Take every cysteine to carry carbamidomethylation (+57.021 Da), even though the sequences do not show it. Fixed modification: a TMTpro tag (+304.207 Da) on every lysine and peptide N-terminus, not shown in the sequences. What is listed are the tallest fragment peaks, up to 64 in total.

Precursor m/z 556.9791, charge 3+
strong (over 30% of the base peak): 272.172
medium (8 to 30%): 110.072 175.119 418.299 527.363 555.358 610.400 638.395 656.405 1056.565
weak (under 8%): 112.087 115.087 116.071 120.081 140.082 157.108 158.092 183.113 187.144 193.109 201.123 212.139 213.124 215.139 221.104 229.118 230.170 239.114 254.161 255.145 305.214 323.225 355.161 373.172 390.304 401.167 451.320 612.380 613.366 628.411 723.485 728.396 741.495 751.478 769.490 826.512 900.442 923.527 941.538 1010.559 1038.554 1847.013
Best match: LHTLGDN[Deamidated]LLDPR
Posterior probability: 99%
Theoretical neutral mass: 1667.9167 Da | Mass error: -0.8 ppm | Matched intensity: 87% | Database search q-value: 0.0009 | Protein match: Laminin subunit beta-2 (LAMB2, P55268) | Taxon: Homo sapiens
Peak assignments: 110.07 = immonium H, 112.09 = immonium R-NH3, 157.11 = y1-H2O, 158.09 = y1-NH3, 175.12 = y1, 187.14 = TL-CO internal, 201.12 = N[Deamidated]L-CO internal, 215.14 = TL internal, 221.10 = HT-H2O internal, 229.12 = N[Deamidated]L internal, 239.11 = HT internal, 254.16 = y2-H2O, 255.15 = y2-NH3, 272.17 = y2, 305.21 = cleaved tag, 390.30 = a1, 401.17 = LGDN[Deamidated] internal, 418.30 = b1, 527.36 = a2, 555.36 = b2, 613.37 = y5, 628.41 = a3, 638.40 = b3-H2O, 656.41 = b3, 728.40 = y6, 741.50 = a4, 751.48 = b4-H2O, 769.49 = b4, 826.51 = b5, 900.44 = y8, 923.53 = b6-H2O, 941.54 = b6, 1038.55 = b7-H2O, 1056.57 = b7

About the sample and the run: The biological material was derived from Homo sapiens. Proteolysis: trypsin. The mass spectrometer was Q Exactive HF-X. The software merged each recognised isotope cluster into one peak at charge 1.